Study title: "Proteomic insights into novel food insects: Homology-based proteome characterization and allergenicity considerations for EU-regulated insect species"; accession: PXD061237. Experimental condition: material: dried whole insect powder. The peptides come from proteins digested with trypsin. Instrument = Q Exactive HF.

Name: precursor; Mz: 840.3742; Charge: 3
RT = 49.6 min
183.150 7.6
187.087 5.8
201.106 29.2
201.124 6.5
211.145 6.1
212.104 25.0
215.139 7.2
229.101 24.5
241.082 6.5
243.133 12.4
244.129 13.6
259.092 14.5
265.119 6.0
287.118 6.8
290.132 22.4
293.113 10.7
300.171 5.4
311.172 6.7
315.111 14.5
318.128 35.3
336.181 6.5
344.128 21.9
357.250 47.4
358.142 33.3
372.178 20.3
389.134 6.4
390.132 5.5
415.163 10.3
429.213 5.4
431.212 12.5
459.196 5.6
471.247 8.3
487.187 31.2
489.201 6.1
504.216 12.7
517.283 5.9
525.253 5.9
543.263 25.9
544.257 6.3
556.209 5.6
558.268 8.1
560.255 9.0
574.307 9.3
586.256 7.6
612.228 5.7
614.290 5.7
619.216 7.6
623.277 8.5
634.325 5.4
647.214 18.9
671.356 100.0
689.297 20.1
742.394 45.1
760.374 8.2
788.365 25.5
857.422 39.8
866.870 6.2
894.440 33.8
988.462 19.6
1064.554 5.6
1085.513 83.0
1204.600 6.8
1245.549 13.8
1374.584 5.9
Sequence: YEVC[Carbamidomethyl]VDAESDFPNVPYMNLEK, weak
Precursor neutral mass: 2518.101 Da
Interpreted peaks:
265.119	a2+
293.113	b2+
634.325	y5+
894.440	y7+
1204.600	y10+